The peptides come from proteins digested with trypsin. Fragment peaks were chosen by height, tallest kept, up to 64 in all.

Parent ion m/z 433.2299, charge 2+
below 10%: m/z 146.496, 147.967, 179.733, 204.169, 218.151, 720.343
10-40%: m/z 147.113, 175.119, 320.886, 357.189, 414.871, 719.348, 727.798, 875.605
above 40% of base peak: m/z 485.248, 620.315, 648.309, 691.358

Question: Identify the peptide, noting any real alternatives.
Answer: RAEQYAK 98%

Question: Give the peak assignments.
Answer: y1 = 147.113, y2 = 218.151, b3 = 357.189, b4 = 485.248, a5 = 620.315, b5 = 648.309, a6 = 691.358, b6 = 719.348

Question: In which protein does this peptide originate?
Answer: Large ribosomal subunit protein uL30x (RPL7C, P60039), residues 47 to 53 (shared; other genes: 1).

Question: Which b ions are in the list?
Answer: b3, b4, b5 and b6.